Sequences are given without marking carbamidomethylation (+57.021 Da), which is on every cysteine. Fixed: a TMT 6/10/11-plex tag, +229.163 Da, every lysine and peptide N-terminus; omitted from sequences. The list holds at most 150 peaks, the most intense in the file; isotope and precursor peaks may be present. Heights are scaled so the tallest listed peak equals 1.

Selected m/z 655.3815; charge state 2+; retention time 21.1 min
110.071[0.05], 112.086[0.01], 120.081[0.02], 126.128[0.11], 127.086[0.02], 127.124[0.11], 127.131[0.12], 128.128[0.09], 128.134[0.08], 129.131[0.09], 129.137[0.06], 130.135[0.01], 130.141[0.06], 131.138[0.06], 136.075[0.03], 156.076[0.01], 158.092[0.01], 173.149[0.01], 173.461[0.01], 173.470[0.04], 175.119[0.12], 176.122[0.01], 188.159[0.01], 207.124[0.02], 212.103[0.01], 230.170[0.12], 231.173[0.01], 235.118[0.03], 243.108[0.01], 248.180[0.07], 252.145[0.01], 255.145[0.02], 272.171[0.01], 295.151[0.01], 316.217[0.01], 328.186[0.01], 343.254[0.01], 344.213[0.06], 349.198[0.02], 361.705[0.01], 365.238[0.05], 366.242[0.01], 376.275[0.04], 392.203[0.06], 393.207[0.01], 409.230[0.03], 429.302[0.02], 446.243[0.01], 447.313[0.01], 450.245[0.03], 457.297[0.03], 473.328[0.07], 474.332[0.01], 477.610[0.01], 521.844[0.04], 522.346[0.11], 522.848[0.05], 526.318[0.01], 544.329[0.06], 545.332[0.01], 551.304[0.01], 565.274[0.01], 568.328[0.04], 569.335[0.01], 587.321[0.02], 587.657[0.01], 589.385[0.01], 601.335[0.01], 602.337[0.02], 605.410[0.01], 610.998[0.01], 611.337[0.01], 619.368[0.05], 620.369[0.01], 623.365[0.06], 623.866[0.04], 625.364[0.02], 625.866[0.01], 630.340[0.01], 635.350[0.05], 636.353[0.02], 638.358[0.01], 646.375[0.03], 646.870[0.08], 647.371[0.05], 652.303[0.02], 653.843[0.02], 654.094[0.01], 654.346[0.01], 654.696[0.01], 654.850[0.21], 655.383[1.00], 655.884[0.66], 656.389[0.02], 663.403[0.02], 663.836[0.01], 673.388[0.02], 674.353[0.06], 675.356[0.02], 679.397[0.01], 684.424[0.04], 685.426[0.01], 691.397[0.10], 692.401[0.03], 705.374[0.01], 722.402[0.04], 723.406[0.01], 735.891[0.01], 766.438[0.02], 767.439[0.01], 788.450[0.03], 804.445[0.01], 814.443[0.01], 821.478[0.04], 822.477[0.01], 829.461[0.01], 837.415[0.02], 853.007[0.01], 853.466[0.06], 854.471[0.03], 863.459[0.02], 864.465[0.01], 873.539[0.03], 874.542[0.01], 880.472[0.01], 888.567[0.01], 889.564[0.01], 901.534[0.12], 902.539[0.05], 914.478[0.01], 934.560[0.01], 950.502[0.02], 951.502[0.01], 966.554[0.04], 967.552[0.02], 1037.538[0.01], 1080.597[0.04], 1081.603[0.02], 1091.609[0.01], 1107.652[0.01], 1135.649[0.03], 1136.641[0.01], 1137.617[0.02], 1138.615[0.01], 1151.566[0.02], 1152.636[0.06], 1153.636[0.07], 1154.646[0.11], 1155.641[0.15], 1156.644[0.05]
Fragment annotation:
175.119,y1
409.230,y3
619.368,y5
766.438,y6
853.466,y7
966.554,y8
344.213,b1
457.297,b2
544.329,b3
691.397,b4
788.450,b5
901.534,b6
1135.649,b8
568.328,b8^2+
158.092,y1-17
295.151,y2-17
392.203,y3-17
602.337,y5-17
526.318,b3-18
673.388,b4-18
316.217,a1
429.302,a2
663.403,a4
873.539,a6
1107.652,a8
646.375,p-18^2+
646.870,p-17^2+
655.383,p^2+
110.071,imm H
112.086,imm R-17
120.081,imm F
230.170,intact tag
126.128,reporter
127.124,reporter
127.131,reporter
128.128,reporter
128.134,reporter
129.131,reporter
129.137,reporter
130.135,reporter
130.141,reporter
131.138,reporter
176.122,y1 isotope
231.173,intact tag isotope
393.207,y3-17 isotope
545.332,b3 isotope
620.369,y5 isotope
647.371,p-17^2+ isotope
655.884,p^2+ isotope
656.389,p^2+ 2nd isotope
692.401,b4 isotope
767.439,y6 isotope
854.471,y7 isotope
874.542,a6 isotope
902.539,b6 isotope
967.552,y8 isotope
Ranked matches:
  NLSFPLPHR	0.99
Elemental formula: C58[13C]4H97N16[15N]O14; Precursor mass error: -1.6 ppm; Intensity explained: 63%; Cleavages seen: 7 of 8; Source protein: 60S ribosomal protein L20 (CTHT_0056900, G0SCE2); Location: 147-155; Precursor neutral mass: 1308.748 Da; Residues the ladder does not order: P7-H8

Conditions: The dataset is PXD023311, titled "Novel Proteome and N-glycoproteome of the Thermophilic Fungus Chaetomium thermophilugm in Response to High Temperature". The sample is from Thermochaetoides thermophila. The sample: strain: CGMCC 3.17990; material: mycelium; medium: CCM medium; time: 3 days growth; temperature: 30, 50 and 55 °C mixed in one TMT set; fraction: 15. The protease used was trypsin. How were the spectra acquired? On Q Exactive Plus, using HCD.